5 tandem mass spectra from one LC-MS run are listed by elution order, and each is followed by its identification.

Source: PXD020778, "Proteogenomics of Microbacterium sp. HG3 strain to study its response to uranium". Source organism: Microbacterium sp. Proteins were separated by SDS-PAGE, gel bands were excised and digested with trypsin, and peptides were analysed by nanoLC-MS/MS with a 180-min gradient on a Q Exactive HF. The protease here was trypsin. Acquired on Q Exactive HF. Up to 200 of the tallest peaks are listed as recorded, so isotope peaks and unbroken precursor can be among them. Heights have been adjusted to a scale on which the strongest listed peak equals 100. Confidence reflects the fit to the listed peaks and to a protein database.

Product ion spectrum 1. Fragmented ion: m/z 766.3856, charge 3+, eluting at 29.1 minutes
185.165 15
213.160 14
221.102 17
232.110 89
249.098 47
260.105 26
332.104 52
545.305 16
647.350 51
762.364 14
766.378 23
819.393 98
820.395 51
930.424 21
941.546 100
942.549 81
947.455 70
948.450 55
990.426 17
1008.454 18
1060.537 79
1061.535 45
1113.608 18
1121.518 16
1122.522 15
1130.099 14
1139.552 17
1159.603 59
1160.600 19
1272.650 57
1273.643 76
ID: QHGGETNTSLIVLQGDGSEKAR
ID confidence: fairly high
Theoretical neutral mass: 2296.1408 Da | Bond coverage: 6 of 21 | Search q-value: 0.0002
Assignments: 185.165 int. IV-CO, 213.160 int. IV, 249.098 b2-NH3, 647.350 y6, 762.364 y7, 819.393 y8, 820.395 y8 isotope, 930.424 y9-NH3, 947.455 y9, 948.450 y9 isotope, 1060.537 y10, 1061.535 y10 isotope, 1121.518 b11-NH3, 1122.522 b11-NH3 isotope, 1159.603 y11, 1160.600 y11 isotope

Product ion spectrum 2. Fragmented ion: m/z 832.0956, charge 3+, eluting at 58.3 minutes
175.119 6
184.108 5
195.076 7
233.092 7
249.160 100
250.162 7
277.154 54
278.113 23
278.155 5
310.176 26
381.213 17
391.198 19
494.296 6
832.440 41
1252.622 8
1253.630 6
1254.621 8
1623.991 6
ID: IYNPNGQHYTSVDRELLLAYK
ID confidence: fairly high
Theoretical neutral mass: 2493.2652 Da | Bond coverage: 5 of 20 | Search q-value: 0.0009
Assignments: 249.160 a2, 250.162 a2 isotope, 277.154 b2, 278.113 int. YN, 310.176 y2, 381.213 y3, 391.198 b3, 494.296 y4

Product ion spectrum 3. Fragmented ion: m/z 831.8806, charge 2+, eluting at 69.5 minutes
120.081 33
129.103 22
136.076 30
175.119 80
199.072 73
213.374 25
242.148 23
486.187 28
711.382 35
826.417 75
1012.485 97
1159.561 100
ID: DTESAFWDTVAHQR
ID confidence: fairly high
Theoretical neutral mass: 1661.7434 Da | Bond coverage: 5 of 13 | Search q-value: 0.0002
Assignments: 120.081 imm(F), 175.119 y1, 199.072 b2-H2O, 486.187 b5-H2O, 711.382 y6, 826.417 y7, 1012.485 y8, 1159.561 y9

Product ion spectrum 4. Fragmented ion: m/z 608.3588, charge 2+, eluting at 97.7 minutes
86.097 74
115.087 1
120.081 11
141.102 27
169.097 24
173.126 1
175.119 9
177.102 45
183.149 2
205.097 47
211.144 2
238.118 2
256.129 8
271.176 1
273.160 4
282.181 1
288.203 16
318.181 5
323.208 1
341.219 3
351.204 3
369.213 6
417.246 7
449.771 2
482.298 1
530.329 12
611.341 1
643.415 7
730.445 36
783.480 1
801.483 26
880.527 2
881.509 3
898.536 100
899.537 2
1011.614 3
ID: GFLPASLIELR
ID confidence: high
Theoretical neutral mass: 1214.7023 Da | Bond coverage: 9 of 10 | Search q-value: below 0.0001
Assignments: 86.097 imm(L/I), 120.081 imm(F), 141.102 int. PA-CO, 169.097 int. PA, 175.119 y1, 177.102 a2, 183.149 int. LP-CO, 205.097 b2, 211.144 int. LP, 238.118 int. PAS-H2O, 256.129 int. PAS, 271.176 y2-NH3, 282.181 int. LPA, 288.203 y2, 318.181 b3, 369.213 int. LPAS, 417.246 y3, 449.771 y8 2+, 482.298 int. PASLI, 530.329 y4, 611.341 int. PASLIE, 643.415 y5, 730.445 y6, 783.480 y7-H2O, 801.483 y7, 880.527 y8-H2O, 881.509 y8-NH3, 898.536 y8, 899.537 y8 isotope, 1011.614 y9

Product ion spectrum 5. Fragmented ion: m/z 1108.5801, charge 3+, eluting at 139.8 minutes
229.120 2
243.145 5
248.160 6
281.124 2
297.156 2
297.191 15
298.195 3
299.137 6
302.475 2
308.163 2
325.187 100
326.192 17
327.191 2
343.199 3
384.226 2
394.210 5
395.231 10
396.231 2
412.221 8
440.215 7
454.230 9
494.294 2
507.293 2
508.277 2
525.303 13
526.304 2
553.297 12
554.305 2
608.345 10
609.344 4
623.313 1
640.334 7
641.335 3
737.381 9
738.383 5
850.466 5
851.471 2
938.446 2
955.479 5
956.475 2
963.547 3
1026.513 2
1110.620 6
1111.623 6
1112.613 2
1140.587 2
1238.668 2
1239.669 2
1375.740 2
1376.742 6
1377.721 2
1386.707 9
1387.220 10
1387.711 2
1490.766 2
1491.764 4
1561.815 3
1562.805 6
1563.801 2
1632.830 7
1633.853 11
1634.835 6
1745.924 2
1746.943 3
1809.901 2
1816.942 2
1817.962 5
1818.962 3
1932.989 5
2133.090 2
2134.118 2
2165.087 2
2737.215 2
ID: DIPQVPNSLLDSLDALAADHQFLLEGGVFTK
ID confidence: high
Theoretical neutral mass: 3322.7085 Da | Bond coverage: 18 of 30 | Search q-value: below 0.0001
Assignments: 229.120 b2, 248.160 y2, 281.124 int. PNS-H2O, 299.137 int. PNS, 308.163 b3-H2O, 325.187 int. PQV, 326.192 int. PQV isotope, 395.231 y3, 396.231 y3 isotope, 412.221 int. PNSL, 454.230 b4, 494.294 y4, 525.303 a5, 526.304 a5 isotope, 553.297 b5, 554.305 b5 isotope, 608.345 y6, 609.344 y6 isotope, 623.313 int. PQVPNS, 640.334 int. PNSLLD, 641.335 int. PNSLLD isotope, 737.381 y7, 738.383 y7 isotope, 850.466 y8, 851.471 y8 isotope, 963.547 y9, 1110.620 y10, 1111.623 y10 isotope, 1238.668 y11, 1239.669 y11 isotope, 1375.740 y12, 1377.721 y26-NH3 2+, 1490.766 y13, 1561.815 y14, 1632.830 y15, 1745.924 y16, 1816.942 y17